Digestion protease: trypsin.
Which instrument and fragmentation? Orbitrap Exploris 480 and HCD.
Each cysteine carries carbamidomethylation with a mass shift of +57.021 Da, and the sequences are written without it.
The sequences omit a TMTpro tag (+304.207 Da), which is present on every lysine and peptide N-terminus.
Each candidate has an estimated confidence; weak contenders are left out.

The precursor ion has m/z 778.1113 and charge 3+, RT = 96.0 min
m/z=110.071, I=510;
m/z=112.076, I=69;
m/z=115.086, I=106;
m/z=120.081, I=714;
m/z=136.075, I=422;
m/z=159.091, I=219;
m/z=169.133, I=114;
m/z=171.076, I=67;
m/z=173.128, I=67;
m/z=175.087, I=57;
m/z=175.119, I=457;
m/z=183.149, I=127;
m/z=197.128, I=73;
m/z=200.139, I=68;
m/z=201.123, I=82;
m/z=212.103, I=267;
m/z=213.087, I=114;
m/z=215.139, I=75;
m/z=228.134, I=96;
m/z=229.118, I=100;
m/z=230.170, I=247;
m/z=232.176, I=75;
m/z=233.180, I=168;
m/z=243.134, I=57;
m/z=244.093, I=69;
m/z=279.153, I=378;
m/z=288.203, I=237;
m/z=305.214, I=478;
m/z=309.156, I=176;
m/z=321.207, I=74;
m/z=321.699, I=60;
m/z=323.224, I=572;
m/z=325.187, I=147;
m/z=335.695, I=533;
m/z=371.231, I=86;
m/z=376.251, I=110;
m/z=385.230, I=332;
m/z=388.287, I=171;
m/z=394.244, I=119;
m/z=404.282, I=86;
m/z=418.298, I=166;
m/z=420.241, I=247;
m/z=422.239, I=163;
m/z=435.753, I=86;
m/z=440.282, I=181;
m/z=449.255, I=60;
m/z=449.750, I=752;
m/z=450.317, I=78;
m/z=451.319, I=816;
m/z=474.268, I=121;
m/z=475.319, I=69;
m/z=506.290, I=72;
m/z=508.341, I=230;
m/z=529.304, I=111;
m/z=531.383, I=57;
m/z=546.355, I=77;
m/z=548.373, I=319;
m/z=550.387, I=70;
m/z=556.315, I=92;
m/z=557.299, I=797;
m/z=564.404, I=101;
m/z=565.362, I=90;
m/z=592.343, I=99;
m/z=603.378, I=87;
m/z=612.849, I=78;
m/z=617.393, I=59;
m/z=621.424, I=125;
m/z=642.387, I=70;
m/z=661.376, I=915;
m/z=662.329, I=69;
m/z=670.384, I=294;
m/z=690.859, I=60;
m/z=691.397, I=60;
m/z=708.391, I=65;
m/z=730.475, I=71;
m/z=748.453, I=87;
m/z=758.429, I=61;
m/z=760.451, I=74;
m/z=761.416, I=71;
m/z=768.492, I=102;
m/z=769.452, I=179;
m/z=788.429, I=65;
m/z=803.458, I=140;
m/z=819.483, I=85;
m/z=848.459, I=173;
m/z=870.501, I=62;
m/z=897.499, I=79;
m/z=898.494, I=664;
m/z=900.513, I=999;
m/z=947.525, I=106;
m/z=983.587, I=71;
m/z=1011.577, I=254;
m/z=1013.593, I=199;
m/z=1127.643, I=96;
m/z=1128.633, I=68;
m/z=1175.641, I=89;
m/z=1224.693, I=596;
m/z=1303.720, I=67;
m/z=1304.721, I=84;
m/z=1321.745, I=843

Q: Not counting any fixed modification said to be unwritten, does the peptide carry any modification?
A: Yes, as follows: deamidation on N1.

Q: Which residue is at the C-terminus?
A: Arginine (R).

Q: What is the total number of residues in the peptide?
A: Number of residues: 18.

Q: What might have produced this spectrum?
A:
1) N[+0.9840]HLVEIPPNLPSSLVELR (secure)

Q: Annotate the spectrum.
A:
m/z 175.12: y1
m/z 288.20: y2
m/z 803.46: y7
m/z 900.51: y8
m/z 1013.59: y9
m/z 1127.64: y10
m/z 1224.69: y11
m/z 612.85: y11^2+
m/z 1321.75: y12
m/z 661.38: y12^2+
m/z 420.24: b1
m/z 557.30: b2
m/z 279.15: b2^2+
m/z 670.38: b3
m/z 335.70: b3^2+
m/z 769.45: b4
m/z 385.23: b4^2+
m/z 898.49: b5
m/z 449.75: b5^2+
m/z 1011.58: b6
m/z 506.29: b6^2+
m/z 1304.72: y12-17
m/z 708.39: b10-17^2+
m/z 529.30: a2
m/z 642.39: a3
m/z 870.50: a5
m/z 983.59: a6
m/z 173.13: internal SL-28
m/z 200.14: internal NL-28
m/z 201.12: internal SL
m/z 212.10: internal PN
m/z 215.14: internal EI-28
m/z 228.13: internal NL
m/z 229.12: internal VE
m/z 243.13: internal EI
m/z 309.16: internal PPN
m/z 325.19: internal PNL
m/z 422.24: internal IPPN
m/z 110.07: imm. H
m/z 305.21: cleaved tag

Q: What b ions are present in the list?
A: b1, b2, b3, b4, b5 and b6.

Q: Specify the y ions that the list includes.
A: y1, y2, y7, y8, y9, y10, y11 and y12.

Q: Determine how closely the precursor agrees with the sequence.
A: The calculated m/z is 778.1114, so the error is -0.1 ppm.

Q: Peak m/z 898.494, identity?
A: m/z 898.494: b5, the first 5 residues (NHLVE), charge 1+.